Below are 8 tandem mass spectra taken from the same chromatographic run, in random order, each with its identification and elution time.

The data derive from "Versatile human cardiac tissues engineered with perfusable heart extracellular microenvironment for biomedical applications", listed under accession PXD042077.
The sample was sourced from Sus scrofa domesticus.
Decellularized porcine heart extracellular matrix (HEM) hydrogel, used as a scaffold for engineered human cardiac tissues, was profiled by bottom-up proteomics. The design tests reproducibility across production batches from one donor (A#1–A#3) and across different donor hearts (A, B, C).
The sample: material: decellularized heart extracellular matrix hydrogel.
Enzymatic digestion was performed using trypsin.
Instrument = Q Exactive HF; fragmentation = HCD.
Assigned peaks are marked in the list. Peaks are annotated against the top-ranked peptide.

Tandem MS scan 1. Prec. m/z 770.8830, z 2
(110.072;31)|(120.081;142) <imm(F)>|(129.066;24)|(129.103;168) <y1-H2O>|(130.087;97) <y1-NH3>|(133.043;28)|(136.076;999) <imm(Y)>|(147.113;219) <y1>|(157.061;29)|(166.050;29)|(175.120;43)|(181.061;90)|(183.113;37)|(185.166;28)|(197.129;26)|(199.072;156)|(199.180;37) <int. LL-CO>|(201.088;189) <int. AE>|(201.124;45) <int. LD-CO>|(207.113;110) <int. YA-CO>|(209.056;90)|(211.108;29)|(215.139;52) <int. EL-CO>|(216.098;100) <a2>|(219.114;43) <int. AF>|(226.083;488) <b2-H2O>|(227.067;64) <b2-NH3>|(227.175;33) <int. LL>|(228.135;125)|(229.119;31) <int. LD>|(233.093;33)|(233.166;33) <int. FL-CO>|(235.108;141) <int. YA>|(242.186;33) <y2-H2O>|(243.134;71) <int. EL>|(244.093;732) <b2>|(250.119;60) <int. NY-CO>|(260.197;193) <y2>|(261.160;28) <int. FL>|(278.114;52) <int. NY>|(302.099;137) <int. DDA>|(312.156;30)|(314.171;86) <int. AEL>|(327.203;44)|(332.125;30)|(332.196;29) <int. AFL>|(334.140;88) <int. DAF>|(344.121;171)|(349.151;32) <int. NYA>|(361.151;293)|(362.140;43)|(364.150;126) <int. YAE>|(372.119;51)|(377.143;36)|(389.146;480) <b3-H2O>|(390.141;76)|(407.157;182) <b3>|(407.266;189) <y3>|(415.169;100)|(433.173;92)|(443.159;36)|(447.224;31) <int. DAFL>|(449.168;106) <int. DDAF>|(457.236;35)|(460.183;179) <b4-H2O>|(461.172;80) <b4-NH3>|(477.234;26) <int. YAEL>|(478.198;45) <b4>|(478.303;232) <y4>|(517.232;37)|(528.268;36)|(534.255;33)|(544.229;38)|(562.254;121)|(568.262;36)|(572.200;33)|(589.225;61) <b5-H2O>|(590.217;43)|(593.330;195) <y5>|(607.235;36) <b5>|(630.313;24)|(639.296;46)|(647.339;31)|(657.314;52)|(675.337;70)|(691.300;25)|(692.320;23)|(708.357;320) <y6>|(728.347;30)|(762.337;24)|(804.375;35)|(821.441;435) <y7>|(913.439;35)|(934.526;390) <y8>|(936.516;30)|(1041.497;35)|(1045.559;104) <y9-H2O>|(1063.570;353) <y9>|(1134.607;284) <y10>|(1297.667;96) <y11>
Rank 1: ENYAELLDDAFLK
ID confidence: high, 99%
Not ruled out: -
tR = 46.5 min

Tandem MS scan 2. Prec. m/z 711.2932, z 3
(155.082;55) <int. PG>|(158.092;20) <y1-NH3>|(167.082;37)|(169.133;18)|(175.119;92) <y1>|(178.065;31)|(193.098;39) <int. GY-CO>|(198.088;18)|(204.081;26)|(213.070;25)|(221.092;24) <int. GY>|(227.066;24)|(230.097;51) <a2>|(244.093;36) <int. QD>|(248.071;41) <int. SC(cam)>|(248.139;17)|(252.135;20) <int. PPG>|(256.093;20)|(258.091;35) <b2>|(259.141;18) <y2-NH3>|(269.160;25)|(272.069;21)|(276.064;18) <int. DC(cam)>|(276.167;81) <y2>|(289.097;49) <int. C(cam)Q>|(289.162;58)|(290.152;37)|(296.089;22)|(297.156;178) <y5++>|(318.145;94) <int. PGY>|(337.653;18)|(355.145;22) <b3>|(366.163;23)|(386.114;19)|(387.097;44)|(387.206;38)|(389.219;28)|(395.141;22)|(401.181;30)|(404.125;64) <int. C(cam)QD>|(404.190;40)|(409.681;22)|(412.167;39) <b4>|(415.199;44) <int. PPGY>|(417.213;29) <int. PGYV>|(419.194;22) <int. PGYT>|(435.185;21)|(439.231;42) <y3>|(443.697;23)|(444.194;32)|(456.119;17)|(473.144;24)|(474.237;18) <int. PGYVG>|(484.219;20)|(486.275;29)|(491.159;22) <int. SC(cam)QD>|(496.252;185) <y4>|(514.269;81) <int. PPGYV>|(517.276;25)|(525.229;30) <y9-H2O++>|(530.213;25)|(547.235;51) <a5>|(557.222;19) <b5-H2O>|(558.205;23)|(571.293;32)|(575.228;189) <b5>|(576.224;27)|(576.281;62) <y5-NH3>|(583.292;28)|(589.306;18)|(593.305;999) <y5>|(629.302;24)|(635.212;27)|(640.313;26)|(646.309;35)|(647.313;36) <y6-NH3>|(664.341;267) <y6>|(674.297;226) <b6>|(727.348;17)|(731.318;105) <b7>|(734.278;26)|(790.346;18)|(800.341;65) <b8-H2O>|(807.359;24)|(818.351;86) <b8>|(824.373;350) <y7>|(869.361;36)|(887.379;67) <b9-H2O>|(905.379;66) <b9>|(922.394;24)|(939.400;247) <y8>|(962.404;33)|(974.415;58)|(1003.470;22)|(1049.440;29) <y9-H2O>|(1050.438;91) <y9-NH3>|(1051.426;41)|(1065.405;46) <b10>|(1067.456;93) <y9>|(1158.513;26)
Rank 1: C(cam)PPGYVGSSC(cam)QDC(cam)APGYTR
ID confidence: high, 99%
Not ruled out: -
tR = 31.9 min

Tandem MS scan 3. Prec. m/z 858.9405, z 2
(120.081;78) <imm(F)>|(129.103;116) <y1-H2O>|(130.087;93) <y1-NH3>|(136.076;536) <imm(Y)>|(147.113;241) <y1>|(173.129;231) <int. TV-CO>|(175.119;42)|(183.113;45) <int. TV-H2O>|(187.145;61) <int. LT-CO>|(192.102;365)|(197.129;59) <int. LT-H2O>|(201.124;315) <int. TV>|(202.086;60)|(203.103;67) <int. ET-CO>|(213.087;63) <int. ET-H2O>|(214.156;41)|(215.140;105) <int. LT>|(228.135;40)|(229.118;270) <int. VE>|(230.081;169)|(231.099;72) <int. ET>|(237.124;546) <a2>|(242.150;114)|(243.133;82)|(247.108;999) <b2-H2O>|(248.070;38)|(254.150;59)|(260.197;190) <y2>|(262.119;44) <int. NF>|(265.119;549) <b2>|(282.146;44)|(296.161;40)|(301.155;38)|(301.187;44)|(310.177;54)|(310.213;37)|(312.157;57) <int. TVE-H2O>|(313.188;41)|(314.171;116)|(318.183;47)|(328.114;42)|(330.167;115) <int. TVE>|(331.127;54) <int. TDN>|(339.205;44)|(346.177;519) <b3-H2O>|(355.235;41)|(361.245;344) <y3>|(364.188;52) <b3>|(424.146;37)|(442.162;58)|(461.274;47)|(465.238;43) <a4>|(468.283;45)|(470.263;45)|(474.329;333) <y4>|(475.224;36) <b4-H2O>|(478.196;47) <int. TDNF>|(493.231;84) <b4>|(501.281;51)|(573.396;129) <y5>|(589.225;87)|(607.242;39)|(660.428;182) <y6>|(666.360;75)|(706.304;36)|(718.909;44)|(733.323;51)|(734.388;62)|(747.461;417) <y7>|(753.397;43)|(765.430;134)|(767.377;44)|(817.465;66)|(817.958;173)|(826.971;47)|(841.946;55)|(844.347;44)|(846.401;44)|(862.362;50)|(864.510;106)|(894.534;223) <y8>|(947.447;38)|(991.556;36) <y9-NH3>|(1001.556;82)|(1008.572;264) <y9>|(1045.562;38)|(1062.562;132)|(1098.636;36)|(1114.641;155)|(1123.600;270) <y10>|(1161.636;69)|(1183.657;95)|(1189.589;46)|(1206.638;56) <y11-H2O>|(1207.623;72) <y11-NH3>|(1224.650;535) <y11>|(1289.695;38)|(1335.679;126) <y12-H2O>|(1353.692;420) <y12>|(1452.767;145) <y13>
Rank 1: YTVETDNFSSVLTIK
ID confidence: high, 99%
Not ruled out: -
tR = 41.4 min

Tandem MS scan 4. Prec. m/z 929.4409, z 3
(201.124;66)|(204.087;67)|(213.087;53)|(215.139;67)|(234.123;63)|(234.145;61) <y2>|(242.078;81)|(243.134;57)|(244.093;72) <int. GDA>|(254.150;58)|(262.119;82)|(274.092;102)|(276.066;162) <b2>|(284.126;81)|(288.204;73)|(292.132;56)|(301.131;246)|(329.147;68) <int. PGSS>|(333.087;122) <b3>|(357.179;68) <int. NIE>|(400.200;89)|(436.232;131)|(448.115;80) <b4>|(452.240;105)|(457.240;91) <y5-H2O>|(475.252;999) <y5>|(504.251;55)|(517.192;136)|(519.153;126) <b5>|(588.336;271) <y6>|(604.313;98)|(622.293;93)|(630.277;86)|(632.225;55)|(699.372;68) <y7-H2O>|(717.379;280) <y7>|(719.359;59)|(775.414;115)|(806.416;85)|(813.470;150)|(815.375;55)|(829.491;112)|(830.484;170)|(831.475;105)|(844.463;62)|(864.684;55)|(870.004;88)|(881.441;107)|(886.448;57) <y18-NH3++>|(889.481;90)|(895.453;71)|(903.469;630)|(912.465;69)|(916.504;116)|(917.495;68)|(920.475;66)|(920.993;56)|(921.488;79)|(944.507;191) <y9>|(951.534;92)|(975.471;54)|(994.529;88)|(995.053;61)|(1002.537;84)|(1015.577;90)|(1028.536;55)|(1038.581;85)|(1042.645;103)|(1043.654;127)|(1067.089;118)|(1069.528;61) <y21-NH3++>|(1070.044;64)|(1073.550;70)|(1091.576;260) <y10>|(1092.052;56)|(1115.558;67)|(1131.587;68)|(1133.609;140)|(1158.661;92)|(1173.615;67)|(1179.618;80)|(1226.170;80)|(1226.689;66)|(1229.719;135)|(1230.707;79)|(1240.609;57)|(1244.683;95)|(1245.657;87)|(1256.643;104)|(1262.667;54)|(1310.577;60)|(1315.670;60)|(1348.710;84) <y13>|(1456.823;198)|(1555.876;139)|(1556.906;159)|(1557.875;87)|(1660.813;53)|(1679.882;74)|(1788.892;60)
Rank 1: DC(cam)GDALQTHPSGAQSGIFNIELPGSSK
ID confidence: high, 99%
Not ruled out: -
tR = 41.2 min

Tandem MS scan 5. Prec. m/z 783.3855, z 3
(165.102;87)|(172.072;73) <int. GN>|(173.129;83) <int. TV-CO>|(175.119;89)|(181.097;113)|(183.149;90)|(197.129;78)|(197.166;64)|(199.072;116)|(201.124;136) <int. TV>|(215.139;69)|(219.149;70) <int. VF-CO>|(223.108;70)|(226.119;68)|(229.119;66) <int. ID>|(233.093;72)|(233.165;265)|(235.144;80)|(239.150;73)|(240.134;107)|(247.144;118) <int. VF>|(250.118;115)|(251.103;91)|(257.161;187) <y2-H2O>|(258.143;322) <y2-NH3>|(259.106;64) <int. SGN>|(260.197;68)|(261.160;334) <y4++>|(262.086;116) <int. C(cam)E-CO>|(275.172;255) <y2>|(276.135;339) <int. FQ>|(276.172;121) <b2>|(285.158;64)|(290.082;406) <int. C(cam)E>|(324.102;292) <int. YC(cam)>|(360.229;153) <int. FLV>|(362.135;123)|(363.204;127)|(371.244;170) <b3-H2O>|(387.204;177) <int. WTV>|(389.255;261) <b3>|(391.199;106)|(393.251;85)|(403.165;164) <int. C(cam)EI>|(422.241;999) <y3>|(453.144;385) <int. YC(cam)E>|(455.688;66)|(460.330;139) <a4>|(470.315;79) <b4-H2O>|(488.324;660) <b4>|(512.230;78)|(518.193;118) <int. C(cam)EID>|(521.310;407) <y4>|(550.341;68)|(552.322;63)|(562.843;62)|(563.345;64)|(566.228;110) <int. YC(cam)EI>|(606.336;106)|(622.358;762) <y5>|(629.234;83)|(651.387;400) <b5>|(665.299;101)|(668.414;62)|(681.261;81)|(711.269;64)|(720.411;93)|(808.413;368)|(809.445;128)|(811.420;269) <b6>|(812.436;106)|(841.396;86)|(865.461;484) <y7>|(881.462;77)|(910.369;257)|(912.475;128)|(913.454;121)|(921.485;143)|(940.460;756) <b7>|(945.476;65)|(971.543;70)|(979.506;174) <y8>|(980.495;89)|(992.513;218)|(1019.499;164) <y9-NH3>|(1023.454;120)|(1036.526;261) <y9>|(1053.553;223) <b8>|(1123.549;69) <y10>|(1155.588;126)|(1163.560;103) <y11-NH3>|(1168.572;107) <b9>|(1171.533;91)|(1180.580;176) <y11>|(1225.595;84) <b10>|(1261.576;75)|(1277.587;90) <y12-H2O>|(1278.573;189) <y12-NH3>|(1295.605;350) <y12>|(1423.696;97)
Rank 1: KFLVYC(cam)EIDGSGNGWTVFQK
ID confidence: high, 99%
Not ruled out: -
tR = 41.5 min

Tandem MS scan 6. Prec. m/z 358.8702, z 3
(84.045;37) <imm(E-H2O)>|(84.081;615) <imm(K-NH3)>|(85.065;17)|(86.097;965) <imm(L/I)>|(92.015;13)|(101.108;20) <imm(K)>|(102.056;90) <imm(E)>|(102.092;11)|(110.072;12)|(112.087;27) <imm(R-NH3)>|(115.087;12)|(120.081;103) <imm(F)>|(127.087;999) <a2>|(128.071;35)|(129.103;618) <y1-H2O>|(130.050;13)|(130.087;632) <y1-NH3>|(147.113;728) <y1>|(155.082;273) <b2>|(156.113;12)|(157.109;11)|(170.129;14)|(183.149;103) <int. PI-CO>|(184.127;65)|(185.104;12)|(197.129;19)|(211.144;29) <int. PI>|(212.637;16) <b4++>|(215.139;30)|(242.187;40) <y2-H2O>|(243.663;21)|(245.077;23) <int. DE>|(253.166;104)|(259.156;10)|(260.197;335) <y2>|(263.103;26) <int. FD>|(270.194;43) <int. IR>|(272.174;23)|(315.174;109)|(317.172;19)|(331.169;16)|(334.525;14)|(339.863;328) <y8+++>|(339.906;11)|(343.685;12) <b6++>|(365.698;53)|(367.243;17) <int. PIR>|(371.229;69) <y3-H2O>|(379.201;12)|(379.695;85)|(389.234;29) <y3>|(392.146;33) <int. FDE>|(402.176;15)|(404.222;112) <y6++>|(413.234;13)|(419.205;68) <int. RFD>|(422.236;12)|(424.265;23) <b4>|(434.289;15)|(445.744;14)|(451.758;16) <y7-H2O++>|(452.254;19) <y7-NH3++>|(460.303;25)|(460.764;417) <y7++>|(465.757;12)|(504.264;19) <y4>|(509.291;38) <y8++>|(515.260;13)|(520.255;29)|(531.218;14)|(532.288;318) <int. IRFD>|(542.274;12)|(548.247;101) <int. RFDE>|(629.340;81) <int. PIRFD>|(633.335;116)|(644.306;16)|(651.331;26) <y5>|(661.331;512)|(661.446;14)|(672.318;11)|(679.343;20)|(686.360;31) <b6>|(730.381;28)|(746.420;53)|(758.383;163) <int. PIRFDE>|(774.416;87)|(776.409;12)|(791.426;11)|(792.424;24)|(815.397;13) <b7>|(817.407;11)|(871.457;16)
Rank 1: GPIRFDEIK
ID confidence: high, 99%
Not ruled out: -
tR = 32.8 min

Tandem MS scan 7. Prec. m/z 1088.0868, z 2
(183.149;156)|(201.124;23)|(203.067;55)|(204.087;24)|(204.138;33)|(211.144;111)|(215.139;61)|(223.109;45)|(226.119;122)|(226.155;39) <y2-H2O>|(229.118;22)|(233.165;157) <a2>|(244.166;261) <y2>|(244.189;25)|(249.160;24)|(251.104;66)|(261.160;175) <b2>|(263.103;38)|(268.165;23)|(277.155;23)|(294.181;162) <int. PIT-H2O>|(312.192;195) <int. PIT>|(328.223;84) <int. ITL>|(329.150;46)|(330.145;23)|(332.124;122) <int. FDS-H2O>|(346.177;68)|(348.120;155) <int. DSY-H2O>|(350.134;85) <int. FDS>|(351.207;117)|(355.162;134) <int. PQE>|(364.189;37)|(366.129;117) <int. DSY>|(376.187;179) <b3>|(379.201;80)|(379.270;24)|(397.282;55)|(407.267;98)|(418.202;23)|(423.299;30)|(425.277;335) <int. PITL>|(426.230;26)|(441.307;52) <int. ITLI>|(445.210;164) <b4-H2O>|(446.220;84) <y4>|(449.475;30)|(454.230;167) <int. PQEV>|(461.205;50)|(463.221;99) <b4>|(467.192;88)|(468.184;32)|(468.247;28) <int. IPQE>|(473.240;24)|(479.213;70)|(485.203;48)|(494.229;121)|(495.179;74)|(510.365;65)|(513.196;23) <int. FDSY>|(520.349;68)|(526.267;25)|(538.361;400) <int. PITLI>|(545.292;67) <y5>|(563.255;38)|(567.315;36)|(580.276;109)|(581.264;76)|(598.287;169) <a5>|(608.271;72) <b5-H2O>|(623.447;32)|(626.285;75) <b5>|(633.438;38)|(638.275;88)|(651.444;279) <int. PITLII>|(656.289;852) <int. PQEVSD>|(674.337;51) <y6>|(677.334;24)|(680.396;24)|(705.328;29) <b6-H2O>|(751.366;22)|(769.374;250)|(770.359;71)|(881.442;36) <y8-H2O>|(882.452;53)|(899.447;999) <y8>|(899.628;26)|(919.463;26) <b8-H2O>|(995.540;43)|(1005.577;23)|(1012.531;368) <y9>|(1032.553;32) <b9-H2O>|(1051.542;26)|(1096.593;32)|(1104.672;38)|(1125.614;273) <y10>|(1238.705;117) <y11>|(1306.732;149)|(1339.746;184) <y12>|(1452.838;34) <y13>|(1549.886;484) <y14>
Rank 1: LFDSYPITLIIPQEVSDPK
ID confidence: high, 99%
Not ruled out: -
tR = 48.5 min

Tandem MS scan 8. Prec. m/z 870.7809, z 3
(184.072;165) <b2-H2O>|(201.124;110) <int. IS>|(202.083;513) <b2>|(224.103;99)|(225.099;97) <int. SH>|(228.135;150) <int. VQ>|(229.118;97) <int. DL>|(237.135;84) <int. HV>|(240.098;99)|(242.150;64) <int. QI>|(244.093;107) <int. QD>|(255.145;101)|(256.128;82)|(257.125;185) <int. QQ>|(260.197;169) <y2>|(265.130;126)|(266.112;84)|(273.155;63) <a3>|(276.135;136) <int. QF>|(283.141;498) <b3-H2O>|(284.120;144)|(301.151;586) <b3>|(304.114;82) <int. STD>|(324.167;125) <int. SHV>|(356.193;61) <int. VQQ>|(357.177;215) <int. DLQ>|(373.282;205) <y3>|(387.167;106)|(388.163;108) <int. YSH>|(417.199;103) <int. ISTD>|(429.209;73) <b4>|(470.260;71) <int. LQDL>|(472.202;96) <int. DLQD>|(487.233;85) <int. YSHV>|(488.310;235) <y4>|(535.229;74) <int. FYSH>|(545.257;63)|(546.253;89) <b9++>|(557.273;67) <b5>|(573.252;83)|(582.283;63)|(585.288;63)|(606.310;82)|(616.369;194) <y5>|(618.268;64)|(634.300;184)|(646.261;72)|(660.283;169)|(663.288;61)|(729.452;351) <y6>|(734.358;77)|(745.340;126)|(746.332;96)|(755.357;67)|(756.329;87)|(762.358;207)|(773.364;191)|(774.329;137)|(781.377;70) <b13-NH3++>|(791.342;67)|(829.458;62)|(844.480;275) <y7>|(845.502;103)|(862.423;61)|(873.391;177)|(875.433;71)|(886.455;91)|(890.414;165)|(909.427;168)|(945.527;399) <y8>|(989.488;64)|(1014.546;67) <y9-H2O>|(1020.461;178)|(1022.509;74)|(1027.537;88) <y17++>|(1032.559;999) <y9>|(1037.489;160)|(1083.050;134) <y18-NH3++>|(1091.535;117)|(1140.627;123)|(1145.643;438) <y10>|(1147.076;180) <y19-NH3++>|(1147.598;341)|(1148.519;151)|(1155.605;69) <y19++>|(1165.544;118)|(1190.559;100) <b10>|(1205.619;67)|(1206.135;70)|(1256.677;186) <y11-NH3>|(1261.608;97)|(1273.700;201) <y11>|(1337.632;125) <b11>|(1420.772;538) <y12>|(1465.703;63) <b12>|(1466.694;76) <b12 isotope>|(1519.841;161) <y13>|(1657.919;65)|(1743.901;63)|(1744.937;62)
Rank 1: NSVQQFYSHVFQISTDLQDLIK
ID confidence: high, 99%
Not ruled out: -
tR = 48.7 min